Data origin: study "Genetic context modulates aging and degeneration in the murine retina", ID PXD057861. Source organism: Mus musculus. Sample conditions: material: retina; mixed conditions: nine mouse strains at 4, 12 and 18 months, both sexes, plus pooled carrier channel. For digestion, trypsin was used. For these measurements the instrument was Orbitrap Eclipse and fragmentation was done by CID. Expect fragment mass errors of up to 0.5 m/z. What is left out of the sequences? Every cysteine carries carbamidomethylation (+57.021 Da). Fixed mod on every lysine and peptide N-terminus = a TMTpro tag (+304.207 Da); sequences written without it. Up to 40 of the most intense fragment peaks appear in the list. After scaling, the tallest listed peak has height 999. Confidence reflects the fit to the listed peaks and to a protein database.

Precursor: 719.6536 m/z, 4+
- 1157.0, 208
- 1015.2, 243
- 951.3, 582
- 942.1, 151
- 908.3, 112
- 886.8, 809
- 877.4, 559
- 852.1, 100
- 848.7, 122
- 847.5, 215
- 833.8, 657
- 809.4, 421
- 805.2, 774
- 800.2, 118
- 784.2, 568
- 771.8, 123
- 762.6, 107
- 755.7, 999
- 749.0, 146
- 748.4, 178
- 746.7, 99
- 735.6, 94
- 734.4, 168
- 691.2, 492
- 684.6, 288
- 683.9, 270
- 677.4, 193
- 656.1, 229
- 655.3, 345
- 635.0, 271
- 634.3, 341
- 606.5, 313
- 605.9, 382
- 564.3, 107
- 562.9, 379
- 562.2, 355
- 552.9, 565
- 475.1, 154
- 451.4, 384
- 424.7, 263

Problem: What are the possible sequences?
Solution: AVTTGLQEYVEAVSFQHFIK
Chance of being right: 0.99
Could also be: none

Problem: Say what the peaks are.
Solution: 451.4 y1, 564.3 y2, 605.9 y7^2, 677.4 b4, 683.9 b10^2, 734.4 b5, 735.6 b5 iso1, 748.4 b11^2, 755.7 y10^2, 784.2 b12^2, 805.2 y11^2, 833.8 b13^2, 847.5 b6, 877.4 b14^2, 886.8 y12^2, 951.3 y13^2, 1015.2 y14^2, 1157.0 b18^2

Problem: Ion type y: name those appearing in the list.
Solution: y1, y2, y7, y10, y11, y12, y13 and y14.

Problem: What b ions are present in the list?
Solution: b4, b5, b6, b10, b11, b12, b13, b14 and b18.

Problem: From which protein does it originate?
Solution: Translin-associated protein X (Tsnax, Q9QZE7), residues 119 to 138.

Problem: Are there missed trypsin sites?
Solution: No missed sites.